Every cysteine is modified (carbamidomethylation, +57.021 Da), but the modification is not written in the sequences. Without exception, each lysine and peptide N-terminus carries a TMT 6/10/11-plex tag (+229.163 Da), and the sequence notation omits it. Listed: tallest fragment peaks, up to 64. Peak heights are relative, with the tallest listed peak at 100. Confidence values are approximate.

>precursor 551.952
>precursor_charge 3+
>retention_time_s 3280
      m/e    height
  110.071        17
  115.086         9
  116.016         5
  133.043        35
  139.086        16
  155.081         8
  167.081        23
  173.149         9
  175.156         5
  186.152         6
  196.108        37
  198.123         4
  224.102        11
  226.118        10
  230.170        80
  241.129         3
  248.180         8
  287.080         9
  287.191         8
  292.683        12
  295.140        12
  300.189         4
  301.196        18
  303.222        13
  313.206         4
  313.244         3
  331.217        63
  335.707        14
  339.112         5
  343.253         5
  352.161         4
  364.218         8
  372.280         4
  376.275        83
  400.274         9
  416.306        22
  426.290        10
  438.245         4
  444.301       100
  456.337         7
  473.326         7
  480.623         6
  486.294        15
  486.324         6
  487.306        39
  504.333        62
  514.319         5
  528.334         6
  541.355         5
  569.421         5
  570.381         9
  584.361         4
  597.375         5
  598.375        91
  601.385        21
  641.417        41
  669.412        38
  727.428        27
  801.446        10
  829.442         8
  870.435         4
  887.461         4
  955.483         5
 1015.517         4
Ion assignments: 376.275 [y1+ +K] | 504.333 [y2+ +Q] | 601.385 [y3+ +P] | 301.196 [y3++] | 331.217 [b1+ +T] | 444.301 [b2+ +L] | 541.355 [b3+ +P] | 598.375 [b4+ +G] | 669.412 [b5+ +A] | 829.442 [b6+ +C] | 486.324 [y2-H2O+] | 487.306 [y2-NH3+] | 584.361 [y3-NH3+] | 292.683 [y3-NH3++] | 335.707 [y4-H3PO4++] | 727.428 [y5-H3PO4+] | 364.218 [y5-H3PO4++] | 887.461 [y6-H3PO4+] | 1015.517 [y8-H3PO4+] | 426.290 [b2-H2O+] | 955.483 [b8-H3PO4+] | 303.222 [a1+] | 416.306 [a2+] | 570.381 [a4+] | 641.417 [a5+] | 801.446 [a6+] | 155.081 [PG internal] | 198.123 [PQ-CO internal] | 226.118 [PQ internal] | 133.043 [immonium C(cam)] | 230.170 [intact tag]
Sequence: TLPGACGS[+79.9663]PQK - 99%
Modified residues: phosphorylation on S8; Elemental formula: C62[13C]8H119N16[15N]2O23PS; Theoretical neutral mass: 1652.8363 Da; Share of listed intensity explained: 75%; Backbone bonds with an ion: 9 of 10; Organism: Homo sapiens

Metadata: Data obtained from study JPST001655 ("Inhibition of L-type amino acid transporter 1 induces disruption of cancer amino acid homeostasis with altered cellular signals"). The analysed material came from Homo sapiens. Tryptic phosphopeptides enriched by Fe(III)-IMAC, TMT 10-plex labeled, mixed, high pH C18 fractionated; nano LC-MS/MS on Q Exactive, MS2-based TMT quantitation. Sample details: material: biliary tract cancer cells; strain: KKU-100; time: 15 min; extract: Fe(III)-IMAC phosphopeptide enrichment. enzyme=trypsin. The mass spectrometer was Q Exactive.